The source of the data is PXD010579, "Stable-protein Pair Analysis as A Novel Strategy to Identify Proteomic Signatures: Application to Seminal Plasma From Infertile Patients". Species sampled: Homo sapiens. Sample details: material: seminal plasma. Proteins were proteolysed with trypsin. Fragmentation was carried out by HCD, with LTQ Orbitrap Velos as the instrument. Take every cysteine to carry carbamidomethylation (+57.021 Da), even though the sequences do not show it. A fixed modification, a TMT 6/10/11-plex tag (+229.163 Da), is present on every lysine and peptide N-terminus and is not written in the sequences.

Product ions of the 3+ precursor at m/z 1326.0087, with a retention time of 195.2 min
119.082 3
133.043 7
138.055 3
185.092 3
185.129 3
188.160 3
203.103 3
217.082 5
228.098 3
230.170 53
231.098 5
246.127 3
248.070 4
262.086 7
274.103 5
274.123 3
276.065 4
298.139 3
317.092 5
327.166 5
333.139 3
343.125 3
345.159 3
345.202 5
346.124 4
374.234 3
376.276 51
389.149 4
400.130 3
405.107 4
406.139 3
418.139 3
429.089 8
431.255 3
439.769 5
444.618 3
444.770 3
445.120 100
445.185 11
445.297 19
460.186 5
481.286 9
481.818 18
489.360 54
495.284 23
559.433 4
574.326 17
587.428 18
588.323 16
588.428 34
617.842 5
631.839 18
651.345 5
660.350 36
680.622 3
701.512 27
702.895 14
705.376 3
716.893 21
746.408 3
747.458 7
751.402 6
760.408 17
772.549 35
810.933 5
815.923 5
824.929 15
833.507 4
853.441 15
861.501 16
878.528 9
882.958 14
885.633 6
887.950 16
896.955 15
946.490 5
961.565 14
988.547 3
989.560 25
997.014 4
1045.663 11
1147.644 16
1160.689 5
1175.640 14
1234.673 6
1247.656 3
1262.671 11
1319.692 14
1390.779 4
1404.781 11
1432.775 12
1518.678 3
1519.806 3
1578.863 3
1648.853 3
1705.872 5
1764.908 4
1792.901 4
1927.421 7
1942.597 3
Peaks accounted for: 376.28 y_1 +K, 489.36 y_2 +L, 588.43 y_3 +V, 701.51 y_4 +L, 772.55 y_5 +A, 885.63 y_6 +I, 1045.66 y_7 +C, 1160.69 y_8 +D, 1390.78 y_10 +TE, 1578.86 y_12 +ST, 587.43 b_1 +K, 747.46 b_2 +C, 374.23 b_2++, 861.50 b_3 +N, 431.26 b_3++, 989.56 b_4 +Q, 495.28 b_4++, 1175.64 b_5 +W, 588.32 b_5++, 1262.67 b_6 +S, 631.84 b_6++, 1319.69 b_7 +G, 660.35 b_7++, 1432.78 b_8 +L, 716.89 b_8++, 1519.81 b_9 +S, 760.41 b_9++, 1648.85 b_10 +E, 824.93 b_10++, 1705.87 b_11 +G, 853.44 b_11++, 1792.90 b_12 +S, 896.96 b_12++, 946.49 b_13++ +V, 997.01 b_14++ +T, 651.35 b_7-H2O++, 751.40 b_9-H2O++, 815.92 b_10-H2O++, 887.95 b_12-H2O++, 559.43 a_1, 833.51 a_3, 961.57 a_4, 1147.64 a_5, 1234.67 a_6, 1404.78 a_8, 1764.91 a_12, 185.09 internal TT-H2O, 185.13 internal IA, 203.10 internal TT, 217.08 internal SE, 231.10 internal TE, 246.13 internal CI-CO, 248.07 internal CS, 262.09 internal TC, 274.10 internal SEG, 274.12 internal CI, 276.07 internal DC, 333.14 internal SSAS, 345.16 internal CIA, 346.12 internal TED, 389.15 internal DCI, 405.11 internal EDC, 406.14 internal CSSA, 460.19 internal DCIA, 133.04 immonium C(cam), 230.17 whole tag
Possible peptides:
1) KCNQWSGLSEGSVTCSSASTTEDCIALVLK (near certain)
PTMs: only the fixed ones
Chemical formula: C159[13C]12H282N41[15N]3O57S3
Monoisotopic mass: 3974.9996 Da
Share of listed intensity explained: 72%
Bond coverage: 24 of 29
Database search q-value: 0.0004
From protein: Lactotransferrin (LTF, P02788)
Protein positions: 376-405
Taxon: Homo sapiens
Observed mass: 3975.004 Da